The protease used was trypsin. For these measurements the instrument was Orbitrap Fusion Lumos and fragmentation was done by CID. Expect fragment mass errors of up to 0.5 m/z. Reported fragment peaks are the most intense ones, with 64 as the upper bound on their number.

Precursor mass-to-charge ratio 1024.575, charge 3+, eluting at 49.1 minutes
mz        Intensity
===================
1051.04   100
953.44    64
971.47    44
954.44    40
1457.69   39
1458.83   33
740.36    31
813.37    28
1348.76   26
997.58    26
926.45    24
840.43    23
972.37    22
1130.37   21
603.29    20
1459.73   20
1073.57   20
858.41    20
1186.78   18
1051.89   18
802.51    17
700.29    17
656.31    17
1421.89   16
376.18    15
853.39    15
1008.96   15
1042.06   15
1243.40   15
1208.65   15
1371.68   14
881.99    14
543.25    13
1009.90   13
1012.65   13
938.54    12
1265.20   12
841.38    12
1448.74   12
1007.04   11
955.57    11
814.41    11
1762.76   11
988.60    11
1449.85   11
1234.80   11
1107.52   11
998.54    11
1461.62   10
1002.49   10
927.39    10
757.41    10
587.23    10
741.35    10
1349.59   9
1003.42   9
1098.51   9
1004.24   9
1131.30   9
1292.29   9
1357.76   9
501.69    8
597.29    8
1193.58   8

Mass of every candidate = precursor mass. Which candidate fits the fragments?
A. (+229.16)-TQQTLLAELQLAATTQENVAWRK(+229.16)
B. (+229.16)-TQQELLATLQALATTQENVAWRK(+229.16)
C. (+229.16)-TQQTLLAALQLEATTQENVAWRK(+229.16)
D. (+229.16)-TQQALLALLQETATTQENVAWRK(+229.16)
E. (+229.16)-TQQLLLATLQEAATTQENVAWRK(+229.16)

It's E: (+229.16)-TQQLLLATLQEAATTQENVAWRK(+229.16). Counting the matched b and y ions gives 10 for A, 9 for B, 10 for C, 12 for D and 18 for E.

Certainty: highly likely
Ions assigned:
  376.18 y1
  501.69 y6++
  587.23 b3
  700.29 b4
  802.51 y12++
  813.37 b5
  814.41 b5 isotope
  926.45 b6
  927.39 b6 isotope
  971.47 b16++
  997.58 b7
  998.54 b7 isotope
  1002.49 y6
  1073.57 y17++
  1098.51 b8
  1130.37 y18++
  1186.78 y19++
  1193.58 b9-H2O
  1243.40 y20++
  1348.76 b22++
  1371.68 y22++
  1461.62 y10